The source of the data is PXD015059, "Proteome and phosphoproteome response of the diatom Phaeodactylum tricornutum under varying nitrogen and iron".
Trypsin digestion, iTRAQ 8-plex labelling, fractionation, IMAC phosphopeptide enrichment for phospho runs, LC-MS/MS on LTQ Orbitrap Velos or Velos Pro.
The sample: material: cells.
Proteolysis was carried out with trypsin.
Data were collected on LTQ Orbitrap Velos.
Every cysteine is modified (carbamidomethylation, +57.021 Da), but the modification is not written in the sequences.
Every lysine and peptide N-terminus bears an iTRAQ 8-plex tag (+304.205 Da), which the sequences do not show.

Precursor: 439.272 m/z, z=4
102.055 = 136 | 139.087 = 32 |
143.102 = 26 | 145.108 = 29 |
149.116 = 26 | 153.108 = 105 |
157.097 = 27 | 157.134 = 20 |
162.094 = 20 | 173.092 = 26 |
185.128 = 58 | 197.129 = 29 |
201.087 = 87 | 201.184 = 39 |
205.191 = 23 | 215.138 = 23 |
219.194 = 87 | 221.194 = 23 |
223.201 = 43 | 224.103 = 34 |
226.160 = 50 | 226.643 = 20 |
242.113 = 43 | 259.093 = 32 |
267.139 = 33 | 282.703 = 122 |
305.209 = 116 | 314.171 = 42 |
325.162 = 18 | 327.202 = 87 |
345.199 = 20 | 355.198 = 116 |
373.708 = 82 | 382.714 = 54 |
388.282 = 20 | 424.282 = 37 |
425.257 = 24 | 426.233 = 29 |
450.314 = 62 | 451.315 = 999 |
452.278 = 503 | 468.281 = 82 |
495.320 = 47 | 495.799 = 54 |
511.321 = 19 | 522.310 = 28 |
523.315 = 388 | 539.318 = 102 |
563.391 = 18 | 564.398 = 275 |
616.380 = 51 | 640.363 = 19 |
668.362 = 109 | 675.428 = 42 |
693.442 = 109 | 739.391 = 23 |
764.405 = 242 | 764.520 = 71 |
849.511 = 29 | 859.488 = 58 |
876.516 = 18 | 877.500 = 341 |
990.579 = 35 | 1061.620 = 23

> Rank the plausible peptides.
FAPSGIIAEIK
Certainty: high

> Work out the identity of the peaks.
102.055 → E immonium
157.134 → internal IA-CO
173.092 → internal AE-CO
185.128 → internal IA
201.087 → internal AE
224.103 → internal PSG-H2O
226.160 → y1(2+)
242.113 → internal PSG
282.703 → y2(2+)
305.209 → whole tag
314.171 → internal IAE
355.198 → internal PSGI
424.282 → a1
451.315 → y1
452.278 → b1
468.281 → internal PSGII
495.320 → a2
523.315 → b2
539.318 → internal PSGIIA
564.398 → y2
616.380 → y9(2+)
675.428 → y3-H2O
693.442 → y3
849.511 → a6
859.488 → b6-H2O
877.500 → b6
990.579 → b7
1061.620 → b8

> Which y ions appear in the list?
y1, y2, y3 and y9.

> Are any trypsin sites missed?
None.

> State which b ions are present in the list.
b1, b2, b6, b7 and b8.